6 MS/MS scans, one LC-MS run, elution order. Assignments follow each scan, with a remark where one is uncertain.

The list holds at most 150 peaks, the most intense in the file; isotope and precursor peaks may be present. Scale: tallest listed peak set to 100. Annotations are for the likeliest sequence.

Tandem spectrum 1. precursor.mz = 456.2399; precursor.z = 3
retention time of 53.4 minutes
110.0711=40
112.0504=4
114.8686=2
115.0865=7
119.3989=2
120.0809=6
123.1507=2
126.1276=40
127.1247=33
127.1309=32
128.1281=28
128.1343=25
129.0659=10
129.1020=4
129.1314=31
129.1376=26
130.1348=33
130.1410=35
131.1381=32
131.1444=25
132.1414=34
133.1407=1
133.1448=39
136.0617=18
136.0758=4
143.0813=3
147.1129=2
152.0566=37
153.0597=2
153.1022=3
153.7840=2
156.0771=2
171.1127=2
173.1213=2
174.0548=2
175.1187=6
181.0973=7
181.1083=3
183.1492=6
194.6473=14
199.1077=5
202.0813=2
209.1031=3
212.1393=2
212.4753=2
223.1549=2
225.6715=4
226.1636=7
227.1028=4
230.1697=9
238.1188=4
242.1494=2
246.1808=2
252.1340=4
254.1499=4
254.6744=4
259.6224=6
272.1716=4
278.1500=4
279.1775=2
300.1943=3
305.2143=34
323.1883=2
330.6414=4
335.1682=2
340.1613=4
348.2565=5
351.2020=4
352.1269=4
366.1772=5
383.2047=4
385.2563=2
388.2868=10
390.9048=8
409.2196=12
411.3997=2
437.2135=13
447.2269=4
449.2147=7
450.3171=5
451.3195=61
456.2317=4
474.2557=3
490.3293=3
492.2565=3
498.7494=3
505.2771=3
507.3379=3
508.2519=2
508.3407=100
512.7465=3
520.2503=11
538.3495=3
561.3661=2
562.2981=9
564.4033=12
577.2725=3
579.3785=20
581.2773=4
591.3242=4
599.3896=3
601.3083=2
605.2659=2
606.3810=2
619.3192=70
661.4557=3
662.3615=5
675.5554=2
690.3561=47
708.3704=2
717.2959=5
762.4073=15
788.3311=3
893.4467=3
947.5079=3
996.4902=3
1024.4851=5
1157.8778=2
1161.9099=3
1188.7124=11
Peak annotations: no ion series assigned
Assignment: unassigned

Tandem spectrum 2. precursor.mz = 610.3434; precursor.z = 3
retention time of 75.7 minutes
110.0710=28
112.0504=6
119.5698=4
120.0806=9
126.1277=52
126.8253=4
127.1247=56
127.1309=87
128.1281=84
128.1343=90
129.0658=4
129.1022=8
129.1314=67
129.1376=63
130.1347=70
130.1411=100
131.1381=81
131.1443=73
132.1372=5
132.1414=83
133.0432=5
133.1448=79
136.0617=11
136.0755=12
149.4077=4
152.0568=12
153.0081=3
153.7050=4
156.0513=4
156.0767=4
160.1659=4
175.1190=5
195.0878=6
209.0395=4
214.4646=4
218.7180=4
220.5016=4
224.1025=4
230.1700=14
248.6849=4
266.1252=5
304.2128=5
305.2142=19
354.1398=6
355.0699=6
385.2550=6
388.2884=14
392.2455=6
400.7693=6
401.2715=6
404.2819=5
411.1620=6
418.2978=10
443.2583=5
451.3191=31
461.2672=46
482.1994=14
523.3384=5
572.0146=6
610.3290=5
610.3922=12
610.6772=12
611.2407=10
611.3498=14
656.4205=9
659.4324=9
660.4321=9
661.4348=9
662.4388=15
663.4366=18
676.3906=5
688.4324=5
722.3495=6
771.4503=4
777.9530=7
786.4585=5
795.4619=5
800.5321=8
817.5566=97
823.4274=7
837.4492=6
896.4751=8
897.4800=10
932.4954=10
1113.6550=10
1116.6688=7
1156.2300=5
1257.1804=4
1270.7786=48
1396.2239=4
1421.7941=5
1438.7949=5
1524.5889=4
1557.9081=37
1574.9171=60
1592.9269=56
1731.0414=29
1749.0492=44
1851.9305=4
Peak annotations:
451.3191 y1+ +K(+304.21)
304.2128 y2++ +R
817.5566 y4+ +PL
523.3384 y6++ +LD
1270.7786 y8+ +PQ
392.2455 b1+ +(+304.21)-S
800.5321 y4-NH3+
400.7693 y4-NH3++
461.2672 b2-H3PO4+
305.2142 intact tag
126.1277 reporter ion
127.1247 reporter ion
127.1309 reporter ion
128.1281 reporter ion
128.1343 reporter ion
129.1314 reporter ion
129.1376 reporter ion
130.1347 reporter ion
130.1411 reporter ion
131.1381 reporter ion
131.1443 reporter ion
132.1372 reporter ion
132.1414 reporter ion
133.1448 reporter ion
Assignment: (+304.21)-SS(+79.97)PQLDPLRK(+304.21)
ID confidence: 65%
Other candidates: anything else, probability 35%

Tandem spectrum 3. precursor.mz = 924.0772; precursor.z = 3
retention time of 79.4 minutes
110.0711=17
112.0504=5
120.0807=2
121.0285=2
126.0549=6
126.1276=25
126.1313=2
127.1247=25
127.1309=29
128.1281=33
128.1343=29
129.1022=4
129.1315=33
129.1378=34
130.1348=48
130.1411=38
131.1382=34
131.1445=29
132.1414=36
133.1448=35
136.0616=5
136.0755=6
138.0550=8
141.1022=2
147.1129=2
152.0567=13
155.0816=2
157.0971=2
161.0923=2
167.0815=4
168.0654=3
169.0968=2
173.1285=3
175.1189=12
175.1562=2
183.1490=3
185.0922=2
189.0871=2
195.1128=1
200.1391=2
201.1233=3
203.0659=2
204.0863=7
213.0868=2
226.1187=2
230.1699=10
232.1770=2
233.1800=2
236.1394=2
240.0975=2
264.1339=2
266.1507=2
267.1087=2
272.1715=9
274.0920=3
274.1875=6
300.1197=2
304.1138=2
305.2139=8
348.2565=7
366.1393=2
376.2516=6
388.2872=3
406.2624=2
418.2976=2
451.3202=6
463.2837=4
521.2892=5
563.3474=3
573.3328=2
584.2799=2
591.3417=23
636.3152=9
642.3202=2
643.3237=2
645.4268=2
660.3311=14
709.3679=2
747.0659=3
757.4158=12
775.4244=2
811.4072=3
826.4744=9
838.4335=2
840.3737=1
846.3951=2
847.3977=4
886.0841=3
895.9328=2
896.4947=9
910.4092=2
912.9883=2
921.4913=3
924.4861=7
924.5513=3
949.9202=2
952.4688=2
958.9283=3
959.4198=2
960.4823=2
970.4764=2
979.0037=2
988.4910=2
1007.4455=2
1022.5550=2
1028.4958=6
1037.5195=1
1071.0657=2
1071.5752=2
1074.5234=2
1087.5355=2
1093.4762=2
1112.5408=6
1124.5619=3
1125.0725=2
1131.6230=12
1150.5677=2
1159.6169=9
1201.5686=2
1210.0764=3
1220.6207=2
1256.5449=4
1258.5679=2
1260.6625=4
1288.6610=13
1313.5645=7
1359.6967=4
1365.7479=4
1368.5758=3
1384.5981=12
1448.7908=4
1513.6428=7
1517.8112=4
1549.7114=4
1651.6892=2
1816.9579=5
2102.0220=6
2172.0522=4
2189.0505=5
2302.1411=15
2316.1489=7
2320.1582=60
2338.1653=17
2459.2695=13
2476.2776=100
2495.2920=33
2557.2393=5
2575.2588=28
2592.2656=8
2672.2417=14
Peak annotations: no ion series assigned
Assignment: unassigned

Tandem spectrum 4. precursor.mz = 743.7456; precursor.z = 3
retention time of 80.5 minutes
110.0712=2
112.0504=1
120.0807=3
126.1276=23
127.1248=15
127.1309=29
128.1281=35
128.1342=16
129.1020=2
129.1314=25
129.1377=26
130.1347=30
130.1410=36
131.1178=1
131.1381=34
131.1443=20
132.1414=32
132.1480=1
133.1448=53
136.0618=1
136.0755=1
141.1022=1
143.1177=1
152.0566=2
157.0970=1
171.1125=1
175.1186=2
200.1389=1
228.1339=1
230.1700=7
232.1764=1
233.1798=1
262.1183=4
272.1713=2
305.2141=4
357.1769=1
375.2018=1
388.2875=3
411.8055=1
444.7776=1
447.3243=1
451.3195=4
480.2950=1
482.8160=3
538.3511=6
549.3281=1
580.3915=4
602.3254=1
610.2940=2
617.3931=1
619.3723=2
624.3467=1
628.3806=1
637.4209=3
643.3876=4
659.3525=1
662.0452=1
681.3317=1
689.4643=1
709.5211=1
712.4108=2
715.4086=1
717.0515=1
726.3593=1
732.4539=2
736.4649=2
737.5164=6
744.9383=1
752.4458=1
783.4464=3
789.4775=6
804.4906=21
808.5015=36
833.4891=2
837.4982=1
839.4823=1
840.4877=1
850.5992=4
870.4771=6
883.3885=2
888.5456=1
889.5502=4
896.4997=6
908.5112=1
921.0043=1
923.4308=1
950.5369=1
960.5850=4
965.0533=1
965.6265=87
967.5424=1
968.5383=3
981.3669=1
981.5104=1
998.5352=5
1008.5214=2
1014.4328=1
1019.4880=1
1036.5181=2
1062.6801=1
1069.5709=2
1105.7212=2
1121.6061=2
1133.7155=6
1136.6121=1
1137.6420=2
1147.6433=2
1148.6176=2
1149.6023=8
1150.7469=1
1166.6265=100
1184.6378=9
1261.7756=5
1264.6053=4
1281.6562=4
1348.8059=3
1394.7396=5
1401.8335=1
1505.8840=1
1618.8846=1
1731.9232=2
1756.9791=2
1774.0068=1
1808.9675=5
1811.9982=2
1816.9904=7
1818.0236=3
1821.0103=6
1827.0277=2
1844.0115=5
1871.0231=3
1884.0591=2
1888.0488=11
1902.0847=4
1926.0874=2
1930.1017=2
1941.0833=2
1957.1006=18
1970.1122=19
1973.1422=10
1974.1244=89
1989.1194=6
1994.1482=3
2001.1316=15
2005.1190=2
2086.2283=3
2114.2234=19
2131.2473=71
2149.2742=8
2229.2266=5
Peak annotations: no ion series assigned
Assignment: not identified

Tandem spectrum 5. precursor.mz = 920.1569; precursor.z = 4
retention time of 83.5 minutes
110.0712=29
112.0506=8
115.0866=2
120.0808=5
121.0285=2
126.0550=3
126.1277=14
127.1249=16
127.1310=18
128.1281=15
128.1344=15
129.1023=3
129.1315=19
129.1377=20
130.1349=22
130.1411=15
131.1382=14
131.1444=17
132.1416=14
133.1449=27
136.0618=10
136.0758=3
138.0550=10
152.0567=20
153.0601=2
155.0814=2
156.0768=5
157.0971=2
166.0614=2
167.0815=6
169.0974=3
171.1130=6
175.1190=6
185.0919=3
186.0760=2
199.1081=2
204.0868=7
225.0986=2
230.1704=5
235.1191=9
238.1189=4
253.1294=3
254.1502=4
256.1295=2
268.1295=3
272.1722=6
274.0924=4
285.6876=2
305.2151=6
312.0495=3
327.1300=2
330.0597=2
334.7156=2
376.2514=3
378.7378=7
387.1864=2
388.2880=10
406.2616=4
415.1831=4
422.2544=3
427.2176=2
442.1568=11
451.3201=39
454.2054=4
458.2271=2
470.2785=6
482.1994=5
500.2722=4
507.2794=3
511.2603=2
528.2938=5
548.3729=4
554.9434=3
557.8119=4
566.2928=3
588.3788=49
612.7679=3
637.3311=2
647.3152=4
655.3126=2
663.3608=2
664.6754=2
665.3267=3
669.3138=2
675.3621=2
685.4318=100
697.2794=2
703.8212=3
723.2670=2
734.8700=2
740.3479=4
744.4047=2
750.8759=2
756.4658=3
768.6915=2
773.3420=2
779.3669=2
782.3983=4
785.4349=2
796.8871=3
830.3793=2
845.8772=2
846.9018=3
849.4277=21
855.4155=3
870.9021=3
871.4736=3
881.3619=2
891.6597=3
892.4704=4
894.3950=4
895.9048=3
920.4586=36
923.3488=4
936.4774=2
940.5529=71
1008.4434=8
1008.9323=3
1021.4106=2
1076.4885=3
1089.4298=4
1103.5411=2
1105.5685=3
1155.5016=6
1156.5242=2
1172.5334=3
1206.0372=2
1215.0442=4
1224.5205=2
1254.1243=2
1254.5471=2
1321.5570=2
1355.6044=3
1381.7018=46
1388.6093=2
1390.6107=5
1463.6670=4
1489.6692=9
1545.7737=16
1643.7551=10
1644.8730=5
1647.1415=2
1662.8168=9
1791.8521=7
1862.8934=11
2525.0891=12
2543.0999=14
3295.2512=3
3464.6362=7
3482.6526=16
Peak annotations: no ion series assigned
Assignment: unknown

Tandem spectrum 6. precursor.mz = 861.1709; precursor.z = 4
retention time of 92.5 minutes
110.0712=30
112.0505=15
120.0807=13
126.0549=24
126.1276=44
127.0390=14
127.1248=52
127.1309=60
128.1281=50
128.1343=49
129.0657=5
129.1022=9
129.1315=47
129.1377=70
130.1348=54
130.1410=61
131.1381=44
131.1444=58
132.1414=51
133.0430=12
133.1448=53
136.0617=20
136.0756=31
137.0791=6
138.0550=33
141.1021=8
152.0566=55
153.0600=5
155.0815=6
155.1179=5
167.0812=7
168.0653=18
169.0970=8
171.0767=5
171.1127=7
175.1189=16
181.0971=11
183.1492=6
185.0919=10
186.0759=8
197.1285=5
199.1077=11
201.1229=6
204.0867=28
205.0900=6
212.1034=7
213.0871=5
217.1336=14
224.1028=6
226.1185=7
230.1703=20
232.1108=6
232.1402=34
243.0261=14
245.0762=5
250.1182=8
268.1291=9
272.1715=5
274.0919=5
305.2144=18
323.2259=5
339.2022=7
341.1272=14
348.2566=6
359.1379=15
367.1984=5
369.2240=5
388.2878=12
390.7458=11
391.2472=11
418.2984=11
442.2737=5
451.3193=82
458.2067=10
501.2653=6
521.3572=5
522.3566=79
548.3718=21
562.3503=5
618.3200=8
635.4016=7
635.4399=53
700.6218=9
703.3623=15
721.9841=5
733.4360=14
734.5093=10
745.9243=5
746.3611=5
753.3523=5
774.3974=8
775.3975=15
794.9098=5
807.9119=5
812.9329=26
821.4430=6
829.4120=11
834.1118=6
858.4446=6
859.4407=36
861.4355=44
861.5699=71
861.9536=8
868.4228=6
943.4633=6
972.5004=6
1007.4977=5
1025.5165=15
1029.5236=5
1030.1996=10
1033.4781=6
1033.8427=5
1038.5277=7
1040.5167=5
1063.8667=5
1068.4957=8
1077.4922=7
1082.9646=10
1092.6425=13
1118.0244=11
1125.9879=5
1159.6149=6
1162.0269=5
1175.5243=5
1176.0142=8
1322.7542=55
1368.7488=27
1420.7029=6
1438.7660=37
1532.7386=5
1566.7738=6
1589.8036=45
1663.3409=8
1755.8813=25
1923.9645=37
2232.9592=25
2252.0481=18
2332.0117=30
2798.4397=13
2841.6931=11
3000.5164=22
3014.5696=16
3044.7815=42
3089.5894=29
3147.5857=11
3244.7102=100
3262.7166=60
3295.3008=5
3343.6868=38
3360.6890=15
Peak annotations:
451.3193 y1+ +K(+304.21)
522.3566 y2+ +A
635.4399 y3+ +I
734.5093 y4+ +V
1092.6425 y7+ +PTC(+57.02)
442.2737 b1+ +(+304.21)-H
746.3611 b4+ +GC(+57.02)S
859.4407 b5+ +L
721.9841 b16+++
1125.9879 b17++ +S
1175.5243 b18++ +V
1025.5165 b7-H3PO4+
1532.7386 b11-H3PO4+
1033.4781 b16-H3PO4++
2232.9592 b17-H2O+
2252.0481 b18-H3PO4+
2332.0117 b18-H2O+
341.1272 int PTC(+57.02)-H2O
359.1379 int PTC(+57.02)
458.2067 int C(+57.02)SLP
110.0712 imm. H
133.0430 imm. C(cam)
136.0756 imm. Y
305.2144 intact tag
126.1276 reporter ion
127.1248 reporter ion
127.1309 reporter ion
128.1281 reporter ion
128.1343 reporter ion
129.1315 reporter ion
129.1377 reporter ion
130.1348 reporter ion
130.1410 reporter ion
131.1381 reporter ion
131.1444 reporter ion
132.1414 reporter ion
133.1448 reporter ion
137.0791 imm. Y isotope
Assignment: (+304.21)-HGC(+57.02)SLPS(+79.97)PLC(+57.02)HPSYADSVPTC(+57.02)VIAK(+304.21)
ID confidence: 85%
Other candidates: anything else, probability 15%
Chemical formula: C134[13C]14H236N35[15N]4O46PS3; Monoisotopic mass: 3440.6578 Da; Source protein: Brain-enriched guanylate kinase-associated protein (Begain, O88881); Residues: 180-204; Protein's organism: Rattus norvegicus

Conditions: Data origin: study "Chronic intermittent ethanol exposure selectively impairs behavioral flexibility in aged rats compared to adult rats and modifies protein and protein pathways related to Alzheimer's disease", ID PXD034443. Source organism: Rattus norvegicus. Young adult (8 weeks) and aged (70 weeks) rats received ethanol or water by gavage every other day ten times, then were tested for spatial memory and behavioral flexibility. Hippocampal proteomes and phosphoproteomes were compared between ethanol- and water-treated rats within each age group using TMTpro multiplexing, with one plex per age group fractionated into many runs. The proteins underwent trypsin digestion. Mass spectrometer used: Q Exactive HF.